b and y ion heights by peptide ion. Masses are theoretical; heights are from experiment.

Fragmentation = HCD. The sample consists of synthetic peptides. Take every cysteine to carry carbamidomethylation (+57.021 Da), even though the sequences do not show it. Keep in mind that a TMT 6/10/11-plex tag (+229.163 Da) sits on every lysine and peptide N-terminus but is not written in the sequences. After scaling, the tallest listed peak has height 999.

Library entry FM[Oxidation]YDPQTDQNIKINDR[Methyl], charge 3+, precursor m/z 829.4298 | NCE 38
189.135 | 420 <y1>
304.162 | 30 <y2>
377.239 | 170 <b1>
418.204 | 50 <y3>
444.777 | 30 <y5^2+>
501.319 | 30 <y6^2+>
524.274 | 60 <b2>
531.289 | 70 <y4>
558.340 | 30 <y7^2+>
622.370 | 420 <y8^2+>
679.883 | 70 <y9^2+>
687.337 | 30 <b3>
730.407 | 70 <y10^2+>
794.436 | 20 <y11^2+>
802.364 | 300 <b4>
842.963 | 999 <y12^2+>
888.546 | 60 <y5>
900.476 | 20 <y13^2+>
978.500 | 20 <b12^2+>
982.008 | 40 <y14^2+>
1001.630 | 10 <y6>
1027.476 | 20 <b6>
1115.673 | 30 <y7>
1149.578 | 10 <b15^2+>
1243.732 | 20 <y8>
1358.759 | 10 <y9>
1459.807 | 30 <y10>
1684.918 | 20 <y12>

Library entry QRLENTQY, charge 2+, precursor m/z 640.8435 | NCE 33
182.081 | 70 <y1>
310.140 | 60 <y2>
358.229 | 50 <b1>
378.732 | 160 <b4^2+>
411.187 | 20 <y3>
435.753 | 120 <b5^2+>
486.277 | 180 <b6^2+>
514.330 | 40 <b2>
525.230 | 20 <y4>
550.307 | 999 <b7^2+>
627.414 | 20 <b3>
756.457 | 50 <b4>
870.500 | 50 <b5>
923.458 | 40 <y7>
971.547 | 80 <b6>
1099.606 | 40 <b7>

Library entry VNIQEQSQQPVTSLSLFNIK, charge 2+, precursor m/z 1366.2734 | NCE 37
329.239 | 509 <b1>
376.276 | 999 <y1>
443.282 | 869 <b2>
489.360 | 420 <y2>
556.366 | 579 <b3>
603.403 | 569 <y3>
684.424 | 649 <b4>
750.471 | 539 <y4>
813.467 | 629 <b5>
863.555 | 220 <y5>
941.525 | 519 <b6>
950.587 | 420 <y6>
1028.557 | 290 <b7>
1063.671 | 140 <y7>
1150.703 | 210 <y8>
1156.616 | 360 <b8>
1251.751 | 230 <y9>
1284.675 | 529 <b9>
1447.872 | 350 <y11>
1480.796 | 50 <b11>
1575.931 | 40 <y12>

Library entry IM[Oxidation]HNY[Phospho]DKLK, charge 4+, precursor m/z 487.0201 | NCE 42
314.178 | 80 <b3^2+>
343.254 | 999 <b1>
371.199 | 110 <b4^2+>
376.276 | 959 <y1>
423.812 | 919 <y3^2+>
481.326 | 569 <y4^2+>
485.930 | 160 <y7^3+>
489.360 | 440 <y2>
490.290 | 350 <b2>
602.841 | 380 <y5^2+>
627.349 | 50 <b3>
659.862 | 420 <y6^2+>
728.392 | 20 <y7^2+>

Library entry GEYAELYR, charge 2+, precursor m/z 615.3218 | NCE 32
175.119 | 689 <y1>
287.192 | 60 <b1>
338.182 | 60 <y2>
416.234 | 150 <b2>
451.266 | 350 <y3>
579.298 | 180 <b3>
580.309 | 80 <y4>
650.335 | 250 <b4>
651.346 | 90 <y5>
779.377 | 999 <b5>
814.409 | 210 <y6>
892.461 | 519 <b6>
943.452 | 60 <y7>
1055.525 | 240 <b7>

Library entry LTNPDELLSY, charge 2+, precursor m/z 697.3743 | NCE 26
182.081 | 60 <y1>
269.113 | 220 <y2>
343.254 | 10 <b1>
382.197 | 40 <y3>
444.302 | 10 <b2>
558.345 | 210 <b3>
770.425 | 130 <b5>
899.467 | 999 <b6>
1012.551 | 799 <b7>
1125.635 | 310 <b8>
1212.667 | 10 <b9>

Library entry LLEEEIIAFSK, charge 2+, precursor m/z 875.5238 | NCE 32
343.254 | 999 <b1>
376.276 | 450 <y1>
456.338 | 589 <b2>
463.308 | 689 <y2>
585.381 | 569 <b3>
610.376 | 649 <y3>
681.413 | 939 <y4>
714.424 | 380 <b4>
794.497 | 669 <y5>
843.466 | 769 <b5>
907.581 | 290 <y6>
956.550 | 629 <b6>
1036.624 | 200 <y7>
1069.634 | 440 <b7>
1140.671 | 320 <b8>
1165.667 | 220 <y8>
1287.740 | 120 <b9>
1294.709 | 200 <y9>
1374.772 | 50 <b10>
1407.793 | 240 <y10>

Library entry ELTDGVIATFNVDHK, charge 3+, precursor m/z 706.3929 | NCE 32
257.171 | 250 <y2^2+>
314.684 | 166 <y3^2+>
359.213 | 83 <b1>
364.219 | 166 <y4^2+>
376.276 | 583 <y1>
421.240 | 166 <y5^2+>
494.774 | 83 <y6^2+>
513.335 | 583 <y2>
545.298 | 166 <y7^2+>
580.817 | 83 <y8^2+>
628.362 | 500 <y3>
688.371 | 166 <b4>
727.430 | 166 <y4>
745.393 | 416 <b5>
841.473 | 333 <y5>
844.461 | 999 <b6>
957.545 | 250 <b7>
988.541 | 166 <y6>
1028.583 | 250 <b8>
1089.589 | 166 <y7>
1129.630 | 83 <b9>
1160.626 | 83 <y8>

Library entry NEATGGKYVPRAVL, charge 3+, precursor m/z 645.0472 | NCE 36
344.213 | 166 <b1>
473.256 | 333 <b2>
555.361 | 333 <y5>
558.824 | 333 <b7^2+>
640.356 | 833 <b8^2+>
689.890 | 999 <b9^2+>
730.943 | 333 <y12^2+>
795.464 | 166 <y13^2+>

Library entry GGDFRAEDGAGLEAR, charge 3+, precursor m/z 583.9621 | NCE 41
175.119 | 350 <y1>
246.156 | 639 <y2>
287.192 | 20 <b1>
344.213 | 60 <b2>
375.199 | 40 <y3>
381.708 | 90 <b5^2+>
459.240 | 999 <b3>
481.748 | 60 <b7^2+>
488.283 | 20 <y4>
539.262 | 300 <b8^2+>
545.304 | 110 <y5>
567.773 | 80 <b9^2+>
572.789 | 30 <y11^2+>
603.291 | 60 <b10^2+>
606.308 | 90 <b4>
616.341 | 50 <y6>
631.802 | 390 <b11^2+>
646.323 | 649 <y12^2+>
673.363 | 579 <y7>
688.344 | 150 <b12^2+>
752.865 | 150 <b13^2+>
788.390 | 210 <y8>
917.432 | 150 <y9>
988.469 | 190 <y10>
1077.516 | 20 <b8>
1262.596 | 30 <b11>